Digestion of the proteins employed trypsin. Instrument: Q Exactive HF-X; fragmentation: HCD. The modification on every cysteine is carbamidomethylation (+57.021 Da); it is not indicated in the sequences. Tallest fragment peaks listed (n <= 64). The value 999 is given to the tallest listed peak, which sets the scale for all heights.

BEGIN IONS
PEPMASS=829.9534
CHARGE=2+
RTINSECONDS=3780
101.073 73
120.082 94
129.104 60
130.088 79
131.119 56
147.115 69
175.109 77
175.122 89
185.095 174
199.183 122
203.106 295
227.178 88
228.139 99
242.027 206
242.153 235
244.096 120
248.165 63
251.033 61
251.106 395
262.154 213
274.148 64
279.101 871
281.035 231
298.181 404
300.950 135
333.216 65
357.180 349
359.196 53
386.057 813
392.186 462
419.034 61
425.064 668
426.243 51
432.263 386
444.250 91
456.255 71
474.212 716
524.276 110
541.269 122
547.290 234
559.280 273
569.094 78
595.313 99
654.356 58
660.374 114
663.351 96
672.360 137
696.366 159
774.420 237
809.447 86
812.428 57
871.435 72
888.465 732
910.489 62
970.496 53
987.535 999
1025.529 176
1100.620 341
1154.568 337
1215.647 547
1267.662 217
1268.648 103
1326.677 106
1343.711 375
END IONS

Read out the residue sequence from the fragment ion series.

The precursor ion at m/z 829.9534 carries charge 2+, so its neutral mass is 1657.892 Da.

For the y series, read from the C-terminus and start from water plus a proton (19.018):
y1 175.122: +156.104 = R
y2 262.154: +87.032 = S
y4 432.263: +170.109 = tentatively A + V, or G + L/I, order unknown
y5 547.290: +115.027 = D
y6 660.374: +113.084 = L/I
y7 774.420: +114.046 = N
y8 888.465: +114.045 = N
y9 987.535: +99.070 = V
y10 1100.620: +113.085 = L/I
y11 1215.647: +115.027 = D
y12 1343.711: +128.064 = Q
From the last y ion up to MH+: 315.19 = unidentified residues

The b ladder begins at 1.007 (a proton) and is read from the N-terminus:
b2 203.106: +202.099 = tentatively T + T
b4 444.250: +241.144 = tentatively L/I + Q, order unknown
b5 559.280: +115.030 = D
b6 672.360: +113.080 = L/I

b 203.106 plus y 1343.711 differs from the neutral mass plus two protons by 113.09 = L/I

What the steps support is {202.099}LQDLVNNLD{170.109}SR; they leave the rest open. Leu and Ile weigh the same, so both are written L.

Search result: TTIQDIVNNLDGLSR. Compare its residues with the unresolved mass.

TT weighs 202.095, for the gap of 202.099.
GL weighs 170.106, for the gap of 170.109.
Peptide mass: 1657.864 Da (calculated).

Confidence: 99%
Fragment ions: 987.535 is y9; 888.465 is y8; 1215.647 is y11; 298.181 is b3-H2O; 432.263 is y4; 1343.711 is y12; 357.180 is int IQD; 1100.620 is y10; 203.106 is b2; 559.280 is b5; 774.420 is y7; 242.153 is int IQ; 547.290 is y5; 262.154 is y2; 185.095 is b2-H2O; 672.360 is b6; 541.269 is b5-H2O; 244.096 is int QD; 660.374 is y6; 1326.677 is y12-NH3; 228.139 is int NL; 663.351 is y12-H2O^2; 444.250 is b4; 175.122 is y1; 175.109 is a2; 101.073 is Q immonium; 871.435 is y8-NH3; 654.356 is b6-H2O; 426.243 is b4-H2O
Looks chimeric with: DYLIEDTLTAFETK, charge 2, m/z 829.92; its peaks: 147.115 is y1; 248.165 is y2; 279.101 is b2; 392.186 is b3; 524.276 is y4; 595.313 is y5; 696.366 is y6; 809.447 is y7; 1025.529 is y9; 1154.568 is y10; 1267.662 is y11